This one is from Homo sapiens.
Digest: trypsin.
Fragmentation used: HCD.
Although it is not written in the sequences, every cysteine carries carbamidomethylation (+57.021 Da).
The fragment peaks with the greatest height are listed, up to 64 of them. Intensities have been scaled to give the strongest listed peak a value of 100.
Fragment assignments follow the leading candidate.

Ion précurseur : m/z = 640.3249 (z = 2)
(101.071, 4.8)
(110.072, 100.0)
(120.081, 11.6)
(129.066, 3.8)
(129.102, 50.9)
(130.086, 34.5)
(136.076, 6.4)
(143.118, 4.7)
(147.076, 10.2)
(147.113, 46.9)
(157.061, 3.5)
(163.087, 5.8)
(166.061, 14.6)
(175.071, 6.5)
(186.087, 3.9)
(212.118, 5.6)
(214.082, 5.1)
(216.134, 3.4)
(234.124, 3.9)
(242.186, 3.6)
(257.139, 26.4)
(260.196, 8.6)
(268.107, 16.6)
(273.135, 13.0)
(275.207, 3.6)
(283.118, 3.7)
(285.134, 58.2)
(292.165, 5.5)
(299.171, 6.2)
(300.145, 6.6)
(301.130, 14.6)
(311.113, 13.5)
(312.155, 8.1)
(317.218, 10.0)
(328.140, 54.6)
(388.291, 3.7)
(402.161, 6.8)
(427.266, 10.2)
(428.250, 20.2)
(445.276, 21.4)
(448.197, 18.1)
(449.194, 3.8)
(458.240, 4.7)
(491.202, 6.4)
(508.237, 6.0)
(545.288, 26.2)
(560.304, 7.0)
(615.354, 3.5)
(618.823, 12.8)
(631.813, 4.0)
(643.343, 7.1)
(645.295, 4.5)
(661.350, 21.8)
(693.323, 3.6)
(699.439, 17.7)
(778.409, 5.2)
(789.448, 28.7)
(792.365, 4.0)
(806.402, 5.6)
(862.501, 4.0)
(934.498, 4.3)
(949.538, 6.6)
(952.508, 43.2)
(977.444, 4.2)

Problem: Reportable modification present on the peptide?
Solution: Yes, the peptide bears carbamylation on the N-terminus.

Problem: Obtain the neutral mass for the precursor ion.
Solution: 1278.635 Da, from (m/z − 1.00728) × 2.

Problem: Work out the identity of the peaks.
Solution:
101.07  immonium Q
110.07  immonium H
120.08  immonium F
129.10  y1-H2O
130.09  y1-NH3
136.08  immonium Y
147.11  y1
163.09  a1
186.09  QG internal
242.19  y2-H2O
260.20  y2
273.14  HY-CO internal
292.17  YK internal
299.17  QGI internal
300.15  a2
301.13  HY internal
317.22  y3
328.14  b2
402.16  TDQG internal
427.27  y4-H2O
428.25  y4-NH3
445.28  y4
491.20  b3
508.24  YKTD internal
545.29  y9^2
560.30  y5
631.81  precursor-NH3^2
643.34  y6-H2O
661.35  y6
789.45  y7
934.50  y8-H2O
952.51  y8

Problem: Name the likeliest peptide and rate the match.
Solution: [Carbamyl]-FHYKTDQGIK (0.99)